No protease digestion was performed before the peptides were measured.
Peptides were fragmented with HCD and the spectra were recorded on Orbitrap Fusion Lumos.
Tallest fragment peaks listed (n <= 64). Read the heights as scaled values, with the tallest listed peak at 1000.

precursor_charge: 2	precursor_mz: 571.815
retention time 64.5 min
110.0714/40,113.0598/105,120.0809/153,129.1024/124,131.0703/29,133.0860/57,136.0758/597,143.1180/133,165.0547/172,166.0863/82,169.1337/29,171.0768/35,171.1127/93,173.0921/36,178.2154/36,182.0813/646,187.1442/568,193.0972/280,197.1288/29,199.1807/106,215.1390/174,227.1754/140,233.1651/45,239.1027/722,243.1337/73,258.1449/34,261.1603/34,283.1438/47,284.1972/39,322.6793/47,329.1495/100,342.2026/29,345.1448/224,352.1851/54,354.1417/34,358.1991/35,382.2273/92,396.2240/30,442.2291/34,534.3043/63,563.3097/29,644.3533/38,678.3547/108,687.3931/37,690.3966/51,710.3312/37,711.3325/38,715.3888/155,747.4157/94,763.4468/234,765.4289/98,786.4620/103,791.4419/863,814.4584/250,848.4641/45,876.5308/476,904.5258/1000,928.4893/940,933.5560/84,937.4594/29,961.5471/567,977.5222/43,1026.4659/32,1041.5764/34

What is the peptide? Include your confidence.
TLYRSGLLGY
Confidence: very strong

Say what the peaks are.
136.0758 (imm(Y)); 143.1180 (internal-GL-CO); 171.1127 (internal-GL); 182.0813 (y1); 187.1442 (a2); 197.1288 (b2-H2O); 199.1807 (internal-LL-CO); 215.1390 (b2); 227.1754 (internal-LL); 239.1027 (y2); 258.1449 (internal-SGL); 284.1972 (internal-GLL); 352.1851 (y3); 396.2240 (b7^2); 534.3043 (b4); 678.3547 (b6); 747.4157 (y7-H2O); 763.4468 (a7); 765.4289 (y7); 791.4419 (b7); 876.5308 (a8); 904.5258 (b8); 928.4893 (y8); 933.5560 (a9); 961.5471 (b9); 1041.5764 (y9)